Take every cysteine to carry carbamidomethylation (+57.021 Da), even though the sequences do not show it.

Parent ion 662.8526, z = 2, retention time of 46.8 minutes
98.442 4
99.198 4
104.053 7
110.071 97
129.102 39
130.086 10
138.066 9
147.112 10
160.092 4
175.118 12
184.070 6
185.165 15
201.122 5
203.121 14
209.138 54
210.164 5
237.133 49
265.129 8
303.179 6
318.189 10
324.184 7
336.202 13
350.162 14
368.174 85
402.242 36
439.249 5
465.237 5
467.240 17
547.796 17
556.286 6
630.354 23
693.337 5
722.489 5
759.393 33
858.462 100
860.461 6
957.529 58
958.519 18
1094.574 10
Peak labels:
ion	m/z
Imm-M	104.053
Imm-H	110.071
y1	175.118
a2	203.121
internal VH-CO	209.138
internal VH	237.133
y3	303.179
internal VHV	336.202
b3-H2O	350.162
b3	368.174
y4	402.242
a4	439.249
b4	467.240
y10 2+	547.796
y6	630.354
y7	759.393
y8	858.462
y9	957.529
y10	1094.574
Possible peptides:
- MVHVVELDVAGR (confidence 99%)
Modifications: none | Formula: C57H97N17O17S | Calculated monoisotopic mass: 1323.6969 Da | Bonds covered: 8 of 11 | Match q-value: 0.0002 | Protein: Polyribonucleotide nucleotidyltransferase (pnp, A0A0K2GJQ2) | Organism: Nitrospira moscoviensis | Precursor neutral mass: 1323.691 Da

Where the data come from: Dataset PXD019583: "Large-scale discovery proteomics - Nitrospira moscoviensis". The sample is from Nitrospira moscoviensis. Sample details: run type: fraction series; strain: M-1; genome: NZ_CP011801.1; material: cells; medium: NOB mineral salts medium with nitrite; setting: membrane bioreactor, steady state; extract: soluble protein fraction, high pH reversed-phase fractionated; fraction: high pH fraction 5. The proteins were cleaved with trypsin. Spectrometer: Q Exactive.